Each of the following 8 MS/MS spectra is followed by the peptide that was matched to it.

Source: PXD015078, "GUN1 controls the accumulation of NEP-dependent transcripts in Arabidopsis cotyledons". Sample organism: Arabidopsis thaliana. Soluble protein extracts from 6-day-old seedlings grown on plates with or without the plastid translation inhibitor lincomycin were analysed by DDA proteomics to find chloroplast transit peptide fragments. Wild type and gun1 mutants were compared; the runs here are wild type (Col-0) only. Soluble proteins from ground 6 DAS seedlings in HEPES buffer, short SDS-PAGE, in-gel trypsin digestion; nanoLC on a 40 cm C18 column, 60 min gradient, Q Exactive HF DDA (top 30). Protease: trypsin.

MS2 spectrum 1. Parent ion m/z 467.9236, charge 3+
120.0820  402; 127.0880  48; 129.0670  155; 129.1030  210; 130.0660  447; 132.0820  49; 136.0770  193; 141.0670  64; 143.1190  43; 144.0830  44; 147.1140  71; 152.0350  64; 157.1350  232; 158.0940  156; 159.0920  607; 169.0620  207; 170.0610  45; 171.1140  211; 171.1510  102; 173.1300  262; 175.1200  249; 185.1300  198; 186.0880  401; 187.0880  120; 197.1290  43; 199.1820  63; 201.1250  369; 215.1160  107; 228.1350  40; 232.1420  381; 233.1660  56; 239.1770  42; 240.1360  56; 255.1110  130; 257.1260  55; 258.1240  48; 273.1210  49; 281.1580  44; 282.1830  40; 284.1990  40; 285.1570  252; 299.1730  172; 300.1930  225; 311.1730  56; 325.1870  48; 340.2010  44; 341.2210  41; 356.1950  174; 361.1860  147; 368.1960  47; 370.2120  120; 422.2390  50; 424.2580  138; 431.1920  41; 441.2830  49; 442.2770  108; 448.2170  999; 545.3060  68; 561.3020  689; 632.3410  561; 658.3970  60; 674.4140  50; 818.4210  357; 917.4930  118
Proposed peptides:
  GQSLVVWAISEGR [0.99]
Mods: none
Identified fragments:
120.0820  402 "n/a"; 127.0880  48 "n/a"; 129.0670  155 "n/a"; 129.1030  210 "n/a"; 130.0660  447 "n/a"; 132.0820  49 "n/a"; 136.0770  193 "n/a"; 141.0670  64 "n/a"; 143.1190  43 "n/a"; 144.0830  44 "n/a"; 147.1140  71 "n/a"; 152.0350  64 "n/a"; 157.1350  232 "internal-AI-CO"; 158.0940  156 "a2"; 159.0920  607 "imm(W)"; 169.0620  207 "b2-NH3"; 170.0610  45 "n/a"; 171.1140  211 "n/a"; 171.1510  102 "n/a"; 173.1300  262 "internal-SL-CO"; 175.1200  249 "y1"; 185.1300  198 "internal-AI"; 186.0880  401 "b2"; 187.0880  120 "n/a"; 197.1290  43 "n/a"; 199.1820  63 "n/a"; 201.1250  369 "internal-SL"; 215.1160  107 "y2-NH3"; 228.1350  40 "n/a"; 232.1420  381 "y2"; 233.1660  56 "n/a"; 239.1770  42 "n/a"; 240.1360  56 "n/a"; 255.1110  130 "b3-H2O"; 257.1260  55 "n/a"; 258.1240  48 "internal-WA"; 273.1210  49 "b3"; 281.1580  44 "y5^2"; 282.1830  40 "internal-SLV-H2O"; 284.1990  40 "n/a"; 285.1570  252 "n/a"; 299.1730  172 "n/a"; 300.1930  225 "internal-SLV"; 311.1730  56 "n/a"; 325.1870  48 "n/a"; 340.2010  44 "n/a"; 341.2210  41 "n/a"; 356.1950  174 "n/a"; 361.1860  147 "y3"; 368.1960  47 "b4-H2O"; 370.2120  120 "n/a"; 422.2390  50 "n/a"; 424.2580  138 "n/a"; 431.1920  41 "y4-NH3"; 441.2830  49 "n/a"; 442.2770  108 "n/a"; 448.2170  999 "y4"; 545.3060  68 "n/a"; 561.3020  689 "y5"; 632.3410  561 "y6"; 658.3970  60 "n/a"; 674.4140  50 "n/a"; 818.4210  357 "y7"; 917.4930  118 "y8"

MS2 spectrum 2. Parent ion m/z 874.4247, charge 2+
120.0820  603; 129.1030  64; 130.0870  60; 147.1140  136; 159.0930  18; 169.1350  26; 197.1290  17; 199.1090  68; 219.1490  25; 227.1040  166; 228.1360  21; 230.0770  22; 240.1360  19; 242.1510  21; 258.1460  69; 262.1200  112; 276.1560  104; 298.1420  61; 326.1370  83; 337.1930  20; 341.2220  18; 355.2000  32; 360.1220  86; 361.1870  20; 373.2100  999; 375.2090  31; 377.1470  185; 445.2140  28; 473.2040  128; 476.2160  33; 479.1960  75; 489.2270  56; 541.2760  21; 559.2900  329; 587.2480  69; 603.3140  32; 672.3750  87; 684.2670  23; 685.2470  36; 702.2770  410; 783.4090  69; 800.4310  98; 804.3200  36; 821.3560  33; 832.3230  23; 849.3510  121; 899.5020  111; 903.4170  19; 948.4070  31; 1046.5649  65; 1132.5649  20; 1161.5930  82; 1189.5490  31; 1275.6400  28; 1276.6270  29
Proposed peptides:
  (-17.03)-QDVFNDFVQLWPEK [0.99]
Mods: cyclisation to pyroglutamate on the N-terminus
Identified fragments:
120.0820  603 "imm(F)"; 129.1030  64 "y1-H2O"; 130.0870  60 "y1-NH3"; 147.1140  136 "y1"; 159.0930  18 "imm(W)"; 169.1350  26 "n/a"; 197.1290  17 "n/a"; 199.1090  68 "internal-PE-CO"; 219.1490  25 "n/a"; 227.1040  166 "internal-PE"; 228.1360  21 "internal-VQ"; 230.0770  22 "internal-ND"; 240.1360  19 "n/a"; 242.1510  21 "internal-QL"; 258.1460  69 "y2-H2O"; 262.1200  112 "internal-FN"; 276.1560  104 "y2"; 298.1420  61 "a3"; 326.1370  83 "b3"; 337.1930  20 "n/a"; 341.2220  18 "internal-VQL"; 355.2000  32 "y3-H2O"; 360.1220  86 "n/a"; 361.1870  20 "internal-VFN"; 373.2100  999 "y3"; 375.2090  31 "n/a"; 377.1470  185 "internal-FND"; 445.2140  28 "n/a"; 473.2040  128 "b4"; 476.2160  33 "internal-DVFN"; 479.1960  75 "n/a"; 489.2270  56 "n/a"; 541.2760  21 "y4-H2O"; 559.2900  329 "y4"; 587.2480  69 "b5"; 603.3140  32 "n/a"; 672.3750  87 "y5"; 684.2670  23 "b6-H2O"; 685.2470  36 "b6-NH3"; 702.2770  410 "b6"; 783.4090  69 "y6-NH3"; 800.4310  98 "y6"; 804.3200  36 "n/a"; 821.3560  33 "n/a"; 832.3230  23 "b7-NH3"; 849.3510  121 "b7"; 899.5020  111 "y7"; 903.4170  19 "n/a"; 948.4070  31 "b8"; 1046.5649  65 "y8"; 1132.5649  20 "n/a"; 1161.5930  82 "y9"; 1189.5490  31 "b10"; 1275.6400  28 "y10"; 1276.6270  29 "n/a"

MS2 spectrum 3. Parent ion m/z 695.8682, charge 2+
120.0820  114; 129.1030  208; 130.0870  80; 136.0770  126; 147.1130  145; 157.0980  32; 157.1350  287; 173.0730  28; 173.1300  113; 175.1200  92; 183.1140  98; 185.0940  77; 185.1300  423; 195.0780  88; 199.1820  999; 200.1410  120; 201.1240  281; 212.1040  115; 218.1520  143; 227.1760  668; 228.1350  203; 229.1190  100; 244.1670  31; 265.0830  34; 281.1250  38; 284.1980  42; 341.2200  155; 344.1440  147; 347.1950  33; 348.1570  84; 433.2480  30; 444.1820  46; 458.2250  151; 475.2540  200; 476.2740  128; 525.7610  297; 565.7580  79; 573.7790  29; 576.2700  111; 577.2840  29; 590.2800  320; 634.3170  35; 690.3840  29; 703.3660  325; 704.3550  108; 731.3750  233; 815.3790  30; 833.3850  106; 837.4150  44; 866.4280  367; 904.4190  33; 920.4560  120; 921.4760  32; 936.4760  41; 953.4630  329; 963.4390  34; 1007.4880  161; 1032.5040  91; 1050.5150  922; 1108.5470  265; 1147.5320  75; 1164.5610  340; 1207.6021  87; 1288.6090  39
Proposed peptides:
  ILNPSYLDQEAK [0.99]
Mods: none
Identified fragments:
120.0820  114 "n/a"; 129.1030  208 "y1-H2O"; 130.0870  80 "y1-NH3"; 136.0770  126 "imm(Y)"; 147.1130  145 "y1"; 157.0980  32 "internal-PS-CO"; 157.1350  287 "n/a"; 173.0730  28 "n/a"; 173.1300  113 "n/a"; 175.1200  92 "n/a"; 183.1140  98 "n/a"; 185.0940  77 "internal-PS"; 185.1300  423 "n/a"; 195.0780  88 "n/a"; 199.1820  999 "a2"; 200.1410  120 "y2-H2O"; 201.1240  281 "y2-NH3"; 212.1040  115 "internal-NP"; 218.1520  143 "y2"; 227.1760  668 "b2"; 228.1350  203 "internal-LN"; 229.1190  100 "internal-LD"; 244.1670  31 "n/a"; 265.0830  34 "n/a"; 281.1250  38 "n/a"; 284.1980  42 "n/a"; 341.2200  155 "b3"; 344.1440  147 "n/a"; 347.1950  33 "y3"; 348.1570  84 "internal-PSY"; 433.2480  30 "n/a"; 444.1820  46 "n/a"; 458.2250  151 "y4-NH3"; 475.2540  200 "y4"; 476.2740  128 "n/a"; 525.7610  297 "y9^2"; 565.7580  79 "n/a"; 573.7790  29 "y10-H2O^2"; 576.2700  111 "internal-PSYLD"; 577.2840  29 "n/a"; 590.2800  320 "y5"; 634.3170  35 "n/a"; 690.3840  29 "n/a"; 703.3660  325 "y6"; 704.3550  108 "n/a"; 731.3750  233 "n/a"; 815.3790  30 "n/a"; 833.3850  106 "n/a"; 837.4150  44 "n/a"; 866.4280  367 "y7"; 904.4190  33 "n/a"; 920.4560  120 "n/a"; 921.4760  32 "n/a"; 936.4760  41 "n/a"; 953.4630  329 "y8"; 963.4390  34 "n/a"; 1007.4880  161 "n/a"; 1032.5040  91 "y9-H2O"; 1050.5150  922 "y9"; 1108.5470  265 "n/a"; 1147.5320  75 "y10-NH3"; 1164.5610  340 "y10"; 1207.6021  87 "n/a"; 1288.6090  39 "n/a"

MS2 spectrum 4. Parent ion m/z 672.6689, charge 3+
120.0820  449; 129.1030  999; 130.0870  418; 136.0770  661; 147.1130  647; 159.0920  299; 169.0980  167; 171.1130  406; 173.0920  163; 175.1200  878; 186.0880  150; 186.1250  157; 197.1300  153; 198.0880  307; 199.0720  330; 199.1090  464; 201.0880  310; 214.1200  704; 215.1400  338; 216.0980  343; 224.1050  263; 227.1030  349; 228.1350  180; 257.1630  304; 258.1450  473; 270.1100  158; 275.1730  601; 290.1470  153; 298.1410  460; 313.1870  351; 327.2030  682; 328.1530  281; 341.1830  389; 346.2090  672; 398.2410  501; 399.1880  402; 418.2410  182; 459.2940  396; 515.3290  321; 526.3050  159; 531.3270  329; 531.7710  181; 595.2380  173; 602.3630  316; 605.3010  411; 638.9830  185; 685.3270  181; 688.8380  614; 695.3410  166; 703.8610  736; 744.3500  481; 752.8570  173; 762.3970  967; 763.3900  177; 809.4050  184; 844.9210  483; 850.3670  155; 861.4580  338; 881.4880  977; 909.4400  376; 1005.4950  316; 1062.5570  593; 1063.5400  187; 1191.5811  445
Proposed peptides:
  TPEALQGQEGGSVC(+57.02)ALKDR [0.99]
Mods: carbamidomethylation on C14
Identified fragments:
120.0820  449 "n/a"; 129.1030  999 "n/a"; 130.0870  418 "n/a"; 136.0770  661 "n/a"; 147.1130  647 "n/a"; 159.0920  299 "n/a"; 169.0980  167 "n/a"; 171.1130  406 "a2"; 173.0920  163 "n/a"; 175.1200  878 "y1"; 186.0880  150 "n/a"; 186.1250  157 "n/a"; 197.1300  153 "n/a"; 198.0880  307 "n/a"; 199.0720  330 "n/a"; 199.1090  464 "b2"; 201.0880  310 "n/a"; 214.1200  704 "n/a"; 215.1400  338 "n/a"; 216.0980  343 "n/a"; 224.1050  263 "n/a"; 227.1030  349 "n/a"; 228.1350  180 "n/a"; 257.1630  304 "y4-H2O^2"; 258.1450  473 "n/a"; 270.1100  158 "n/a"; 275.1730  601 "n/a"; 290.1470  153 "y2"; 298.1410  460 "internal-PEA"; 313.1870  351 "internal-ALQ"; 327.2030  682 "n/a"; 328.1530  281 "b3"; 341.1830  389 "n/a"; 346.2090  672 "n/a"; 398.2410  501 "n/a"; 399.1880  402 "b4"; 418.2410  182 "y3"; 459.2940  396 "n/a"; 515.3290  321 "n/a"; 526.3050  159 "n/a"; 531.3270  329 "y4"; 531.7710  181 "y10^2"; 595.2380  173 "n/a"; 602.3630  316 "y5"; 605.3010  411 "n/a"; 638.9830  185 "y18^3"; 685.3270  181 "n/a"; 688.8380  614 "y13^2"; 695.3410  166 "n/a"; 703.8610  736 "n/a"; 744.3500  481 "y14-NH3^2"; 752.8570  173 "y14^2"; 762.3970  967 "y6"; 763.3900  177 "n/a"; 809.4050  184 "y15^2"; 844.9210  483 "y16^2"; 850.3670  155 "n/a"; 861.4580  338 "y7"; 881.4880  977 "n/a"; 909.4400  376 "y17^2"; 1005.4950  316 "y9"; 1062.5570  593 "y10"; 1063.5400  187 "n/a"; 1191.5811  445 "y11"

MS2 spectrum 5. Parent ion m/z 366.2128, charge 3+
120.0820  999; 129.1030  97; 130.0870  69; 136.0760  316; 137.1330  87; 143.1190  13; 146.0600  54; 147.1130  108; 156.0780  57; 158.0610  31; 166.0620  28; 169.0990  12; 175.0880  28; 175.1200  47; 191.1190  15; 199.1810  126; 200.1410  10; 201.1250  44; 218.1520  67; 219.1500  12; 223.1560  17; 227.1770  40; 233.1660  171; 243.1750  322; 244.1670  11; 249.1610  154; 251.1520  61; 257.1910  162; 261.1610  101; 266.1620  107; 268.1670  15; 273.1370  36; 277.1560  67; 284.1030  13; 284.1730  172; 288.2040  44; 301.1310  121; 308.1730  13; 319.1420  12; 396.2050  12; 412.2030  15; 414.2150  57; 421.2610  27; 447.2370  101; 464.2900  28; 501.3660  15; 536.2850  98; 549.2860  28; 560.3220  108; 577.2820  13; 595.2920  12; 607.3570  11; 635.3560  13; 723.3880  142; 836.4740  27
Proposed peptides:
  FLLYLYHK [0.99]
Mods: none
Identified fragments:
120.0820  999 "imm(F)"; 129.1030  97 "y1-H2O"; 130.0870  69 "y1-NH3"; 136.0760  316 "imm(Y)"; 137.1330  87 "n/a"; 143.1190  13 "n/a"; 146.0600  54 "n/a"; 147.1130  108 "y1"; 156.0780  57 "n/a"; 158.0610  31 "n/a"; 166.0620  28 "n/a"; 169.0990  12 "n/a"; 175.0880  28 "n/a"; 175.1200  47 "n/a"; 191.1190  15 "n/a"; 199.1810  126 "internal-LL-CO"; 200.1410  10 "n/a"; 201.1250  44 "n/a"; 218.1520  67 "n/a"; 219.1500  12 "n/a"; 223.1560  17 "n/a"; 227.1770  40 "internal-LL"; 233.1660  171 "a2"; 243.1750  322 "n/a"; 244.1670  11 "n/a"; 249.1610  154 "internal-LY-CO"; 251.1520  61 "n/a"; 257.1910  162 "n/a"; 261.1610  101 "b2"; 266.1620  107 "y2-H2O"; 268.1670  15 "n/a"; 273.1370  36 "internal-YH-CO"; 277.1560  67 "internal-LY"; 284.1030  13 "n/a"; 284.1730  172 "y2"; 288.2040  44 "n/a"; 301.1310  121 "internal-YH"; 308.1730  13 "n/a"; 319.1420  12 "n/a"; 396.2050  12 "n/a"; 412.2030  15 "n/a"; 414.2150  57 "internal-LYH"; 421.2610  27 "n/a"; 447.2370  101 "y3"; 464.2900  28 "n/a"; 501.3660  15 "n/a"; 536.2850  98 "n/a"; 549.2860  28 "n/a"; 560.3220  108 "y4"; 577.2820  13 "internal-YLYH"; 595.2920  12 "n/a"; 607.3570  11 "n/a"; 635.3560  13 "n/a"; 723.3880  142 "y5"; 836.4740  27 "y6"

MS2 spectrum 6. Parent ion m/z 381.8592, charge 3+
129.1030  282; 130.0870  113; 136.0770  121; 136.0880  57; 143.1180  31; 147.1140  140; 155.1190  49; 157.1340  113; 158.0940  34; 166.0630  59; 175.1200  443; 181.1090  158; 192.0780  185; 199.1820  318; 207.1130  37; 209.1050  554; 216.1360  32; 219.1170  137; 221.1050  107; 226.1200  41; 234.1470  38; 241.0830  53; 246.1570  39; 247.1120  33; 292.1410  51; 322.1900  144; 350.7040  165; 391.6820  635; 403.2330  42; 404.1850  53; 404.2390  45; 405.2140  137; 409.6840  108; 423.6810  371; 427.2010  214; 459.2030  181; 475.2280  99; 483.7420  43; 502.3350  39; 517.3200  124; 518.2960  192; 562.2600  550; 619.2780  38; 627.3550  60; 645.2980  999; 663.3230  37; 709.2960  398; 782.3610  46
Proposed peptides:
  IIAHM(+15.99)SANDR [0.99]
Mods: oxidation on M5
Identified fragments:
129.1030  282 "n/a"; 130.0870  113 "n/a"; 136.0770  121 "n/a"; 136.0880  57 "n/a"; 143.1180  31 "n/a"; 147.1140  140 "n/a"; 155.1190  49 "n/a"; 157.1340  113 "n/a"; 158.0940  34 "y1-NH3"; 166.0630  59 "n/a"; 175.1200  443 "y1"; 181.1090  158 "n/a"; 192.0780  185 "n/a"; 199.1820  318 "a2"; 207.1130  37 "n/a"; 209.1050  554 "n/a"; 216.1360  32 "n/a"; 219.1170  137 "n/a"; 221.1050  107 "n/a"; 226.1200  41 "n/a"; 234.1470  38 "n/a"; 241.0830  53 "n/a"; 246.1570  39 "n/a"; 247.1120  33 "n/a"; 292.1410  51 "n/a"; 322.1900  144 "internal-IAH"; 350.7040  165 "n/a"; 391.6820  635 "y7-CH4SO^2"; 403.2330  42 "n/a"; 404.1850  53 "n/a"; 404.2390  45 "n/a"; 405.2140  137 "n/a"; 409.6840  108 "n/a"; 423.6810  371 "y7^2"; 427.2010  214 "y8-CH4SO^2"; 459.2030  181 "y8^2"; 475.2280  99 "y4"; 483.7420  43 "n/a"; 502.3350  39 "n/a"; 517.3200  124 "n/a"; 518.2960  192 "n/a"; 562.2600  550 "y5"; 619.2780  38 "n/a"; 627.3550  60 "n/a"; 645.2980  999 "y6-CH4SO"; 663.3230  37 "n/a"; 709.2960  398 "y6"; 782.3610  46 "y7-CH4SO"

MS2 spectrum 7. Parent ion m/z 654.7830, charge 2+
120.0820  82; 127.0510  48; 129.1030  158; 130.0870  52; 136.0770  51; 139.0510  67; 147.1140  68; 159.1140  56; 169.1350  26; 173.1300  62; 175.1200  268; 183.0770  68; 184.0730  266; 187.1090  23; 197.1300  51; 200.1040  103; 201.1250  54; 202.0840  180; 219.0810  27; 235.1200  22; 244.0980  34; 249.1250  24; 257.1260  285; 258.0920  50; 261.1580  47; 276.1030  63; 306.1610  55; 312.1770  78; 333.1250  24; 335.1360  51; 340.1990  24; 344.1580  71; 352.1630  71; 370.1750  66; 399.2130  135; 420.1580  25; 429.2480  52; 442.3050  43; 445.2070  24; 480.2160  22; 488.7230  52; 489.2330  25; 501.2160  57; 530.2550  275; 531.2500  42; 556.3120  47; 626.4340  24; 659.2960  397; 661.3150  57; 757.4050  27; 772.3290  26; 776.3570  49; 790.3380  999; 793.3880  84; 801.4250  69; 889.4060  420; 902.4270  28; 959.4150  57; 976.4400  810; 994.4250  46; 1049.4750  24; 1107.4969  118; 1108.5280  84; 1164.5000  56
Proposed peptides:
  GSGMSVMEMSHR [0.99]
Mods: none
Identified fragments:
120.0820  82 "n/a"; 127.0510  48 "b2-H2O"; 129.1030  158 "n/a"; 130.0870  52 "n/a"; 136.0770  51 "n/a"; 139.0510  67 "n/a"; 147.1140  68 "n/a"; 159.1140  56 "internal-SV-CO"; 169.1350  26 "n/a"; 173.1300  62 "n/a"; 175.1200  268 "y1"; 183.0770  68 "n/a"; 184.0730  266 "b3-H2O"; 187.1090  23 "internal-SV"; 197.1300  51 "n/a"; 200.1040  103 "n/a"; 201.1250  54 "n/a"; 202.0840  180 "b3"; 219.0810  27 "internal-MS"; 235.1200  22 "n/a"; 244.0980  34 "n/a"; 249.1250  24 "n/a"; 257.1260  285 "n/a"; 258.0920  50 "internal-SGM-H2O"; 261.1580  47 "n/a"; 276.1030  63 "internal-SGM"; 306.1610  55 "n/a"; 312.1770  78 "y2"; 333.1250  24 "b4"; 335.1360  51 "n/a"; 340.1990  24 "n/a"; 344.1580  71 "n/a"; 352.1630  71 "n/a"; 370.1750  66 "n/a"; 399.2130  135 "y3"; 420.1580  25 "b5"; 429.2480  52 "n/a"; 442.3050  43 "n/a"; 445.2070  24 "y7^2"; 480.2160  22 "n/a"; 488.7230  52 "y8^2"; 489.2330  25 "n/a"; 501.2160  57 "b6-H2O"; 530.2550  275 "y4"; 531.2500  42 "n/a"; 556.3120  47 "n/a"; 626.4340  24 "n/a"; 659.2960  397 "y5"; 661.3150  57 "n/a"; 757.4050  27 "n/a"; 772.3290  26 "y6-H2O"; 776.3570  49 "n/a"; 790.3380  999 "y6"; 793.3880  84 "n/a"; 801.4250  69 "n/a"; 889.4060  420 "y7"; 902.4270  28 "n/a"; 959.4150  57 "y8-NH3"; 976.4400  810 "y8"; 994.4250  46 "n/a"; 1049.4750  24 "n/a"; 1107.4969  118 "n/a"; 1108.5280  84 "n/a"; 1164.5000  56 "y10"

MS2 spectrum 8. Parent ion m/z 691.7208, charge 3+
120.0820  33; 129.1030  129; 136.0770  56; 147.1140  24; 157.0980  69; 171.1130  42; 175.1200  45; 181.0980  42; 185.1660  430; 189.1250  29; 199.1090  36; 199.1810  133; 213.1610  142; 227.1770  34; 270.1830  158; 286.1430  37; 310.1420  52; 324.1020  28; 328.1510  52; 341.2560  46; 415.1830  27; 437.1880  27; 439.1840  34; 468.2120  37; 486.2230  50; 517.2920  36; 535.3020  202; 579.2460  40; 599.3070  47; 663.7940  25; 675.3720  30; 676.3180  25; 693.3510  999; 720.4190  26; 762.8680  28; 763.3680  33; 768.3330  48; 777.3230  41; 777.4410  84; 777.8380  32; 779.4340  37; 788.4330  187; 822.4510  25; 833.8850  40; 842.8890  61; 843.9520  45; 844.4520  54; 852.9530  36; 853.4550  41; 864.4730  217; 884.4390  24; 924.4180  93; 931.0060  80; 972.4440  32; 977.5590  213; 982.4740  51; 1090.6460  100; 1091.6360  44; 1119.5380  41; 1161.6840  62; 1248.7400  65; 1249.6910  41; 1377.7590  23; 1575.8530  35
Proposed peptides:
  VIGVEPTESAILSGGKPGPHK [0.99]
Mods: none
Identified fragments:
120.0820  33 "n/a"; 129.1030  129 "y1-H2O"; 136.0770  56 "n/a"; 147.1140  24 "y1"; 157.0980  69 "internal-GV"; 171.1130  42 "internal-IG"; 175.1200  45 "n/a"; 181.0980  42 "internal-PT-H2O"; 185.1660  430 "a2"; 189.1250  29 "n/a"; 199.1090  36 "internal-PT"; 199.1810  133 "internal-IL-CO"; 213.1610  142 "b2"; 227.1770  34 "internal-IL"; 270.1830  158 "b3"; 286.1430  37 "internal-GVE"; 310.1420  52 "internal-EPT-H2O"; 324.1020  28 "n/a"; 328.1510  52 "internal-EPT"; 341.2560  46 "n/a"; 415.1830  27 "internal-PTES"; 437.1880  27 "n/a"; 439.1840  34 "n/a"; 468.2120  37 "n/a"; 486.2230  50 "internal-PTESA"; 517.2920  36 "n/a"; 535.3020  202 "y5"; 579.2460  40 "n/a"; 599.3070  47 "internal-PTESAI"; 663.7940  25 "n/a"; 675.3720  30 "n/a"; 676.3180  25 "n/a"; 693.3510  999 "n/a"; 720.4190  26 "y7"; 762.8680  28 "n/a"; 763.3680  33 "n/a"; 768.3330  48 "n/a"; 777.3230  41 "n/a"; 777.4410  84 "y8"; 777.8380  32 "n/a"; 779.4340  37 "y16-H2O^2"; 788.4330  187 "y16^2"; 822.4510  25 "n/a"; 833.8850  40 "n/a"; 842.8890  61 "n/a"; 843.9520  45 "y17-H2O^2"; 844.4520  54 "y17-H2O^2 isotope"; 852.9530  36 "y17^2"; 853.4550  41 "y17^2 isotope"; 864.4730  217 "y9"; 884.4390  24 "n/a"; 924.4180  93 "n/a"; 931.0060  80 "y19^2"; 972.4440  32 "n/a"; 977.5590  213 "y10"; 982.4740  51 "n/a"; 1090.6460  100 "y11"; 1091.6360  44 "n/a"; 1119.5380  41 "n/a"; 1161.6840  62 "y12"; 1248.7400  65 "n/a"; 1249.6910  41 "n/a"; 1377.7590  23 "y14"; 1575.8530  35 "y16"